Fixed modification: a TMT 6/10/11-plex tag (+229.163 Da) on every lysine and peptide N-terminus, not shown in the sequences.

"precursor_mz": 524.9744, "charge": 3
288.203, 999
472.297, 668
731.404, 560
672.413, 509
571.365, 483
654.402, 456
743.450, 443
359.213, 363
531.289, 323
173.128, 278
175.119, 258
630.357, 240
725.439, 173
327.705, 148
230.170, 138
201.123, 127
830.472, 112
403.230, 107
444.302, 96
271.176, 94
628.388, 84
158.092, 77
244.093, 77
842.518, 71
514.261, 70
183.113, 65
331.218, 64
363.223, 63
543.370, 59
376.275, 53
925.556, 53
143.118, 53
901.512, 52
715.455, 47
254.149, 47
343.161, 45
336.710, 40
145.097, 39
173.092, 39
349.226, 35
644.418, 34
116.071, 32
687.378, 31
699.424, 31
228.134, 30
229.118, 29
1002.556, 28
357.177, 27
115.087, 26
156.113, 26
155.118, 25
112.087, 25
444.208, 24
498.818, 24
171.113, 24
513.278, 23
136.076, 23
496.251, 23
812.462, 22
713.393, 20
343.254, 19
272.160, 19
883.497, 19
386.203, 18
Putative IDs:
#1 EIVTAVTVQDLR - high
Modified residues: only the fixed ones
Calculated mass: 1571.9086 Da
Mass error: -4.6 ppm
Share of listed intensity explained: 92%
Backbone bonds with an ion: 11 of 11
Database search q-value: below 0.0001
From protein: Titin (TTN, A0A5F5PKC5)
Residues: 30612-30623
Organism: Equus caballus
Explained peaks:
112.087 imm(R-NH3)
143.118 int AV-CO
145.097 int TA-CO
158.092 y1-NH3
171.113 int AV
173.092 int TA
173.128 int VT-CO
175.119 y1
183.113 int VT-H2O
201.123 int VT
228.134 int VQ
229.118 int DL
230.170 cleaved tag
244.093 int QD
254.149 int VTA-H2O
271.176 y2-NH3
272.160 int VTA
288.203 y2
331.218 a1
343.161 int VQD
357.177 int QDL
359.213 b1
386.203 y3-NH3
403.230 y3
444.208 int TVQD
444.302 a2
472.297 b2
513.278 y4-H2O
514.261 y4-NH3
531.289 y4
543.370 a3
571.365 b3
630.357 y5
644.418 a4
654.402 b4-H2O
672.413 b4
713.393 y6-H2O
715.455 a5
725.439 b5-H2O
731.404 y6
743.450 b5
812.462 y7-H2O
830.472 y7
842.518 b6
883.497 y8-H2O
901.512 y8
925.556 b7-H2O
1002.556 y9

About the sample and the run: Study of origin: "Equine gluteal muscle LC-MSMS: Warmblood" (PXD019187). The material is from Equus caballus. Sample conditions: strain: Warmblood; material: gluteus medius muscle; mixed groups: myofibrillar myopathy and control horses in one TMT10 set; extract: RIPA buffer protein extract, tryptic peptides. Proteolysis was carried out with trypsin. Spectrometer: Q Exactive HF.